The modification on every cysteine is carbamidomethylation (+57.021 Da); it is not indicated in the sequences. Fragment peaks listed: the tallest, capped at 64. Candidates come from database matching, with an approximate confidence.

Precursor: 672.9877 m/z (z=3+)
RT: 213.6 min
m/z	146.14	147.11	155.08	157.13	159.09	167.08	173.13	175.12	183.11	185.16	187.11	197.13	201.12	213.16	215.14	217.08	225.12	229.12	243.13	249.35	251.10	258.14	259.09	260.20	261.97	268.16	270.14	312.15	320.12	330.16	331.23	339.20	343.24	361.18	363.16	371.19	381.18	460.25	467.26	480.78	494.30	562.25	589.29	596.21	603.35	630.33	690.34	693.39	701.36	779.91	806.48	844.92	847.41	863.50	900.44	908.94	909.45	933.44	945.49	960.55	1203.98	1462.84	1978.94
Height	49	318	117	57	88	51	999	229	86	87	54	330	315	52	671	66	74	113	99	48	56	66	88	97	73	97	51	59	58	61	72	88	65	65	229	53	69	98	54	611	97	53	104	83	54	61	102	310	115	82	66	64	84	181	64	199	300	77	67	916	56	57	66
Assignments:
y1 +K	147.11
y2 +I	260.20
y3 +A	331.23
y4 +Y	494.30
y6 +AQ	693.39
y7 +L	806.48
y8 +G	863.50
y9 +P	960.55
y9 2+	480.78
b2 +EI	243.13
b3 +S	330.16
b2-H2O	225.12
b3-H2O	312.15
b5-H2O	562.25
a2	215.14
internal PGL	268.16
internal PGLA	339.20
internal AQY	363.16
internal PGLAQ	467.26
First choice: EISSYSETCPGLAQYAIK (firm, 99%)
Modified residues: only the fixed ones; Formula: C88H137N21O31S; Calculated monoisotopic mass: 2015.9510 Da; Cleavages seen: 10 of 17; From protein: T-complex protein 1 subunit theta (TRIADDRAFT_25783, B3RYD2); Location: 422-439; Order taken from the database: E1-I2, S4-C9, A13-Q14

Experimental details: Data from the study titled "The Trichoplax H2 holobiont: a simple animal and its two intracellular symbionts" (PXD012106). The sample material stems from Trichoplax sp. H2. Conditions of this sample: material: whole animals. Digestion protease: trypsin. Fragmentation: HCD; instrument: Q Exactive.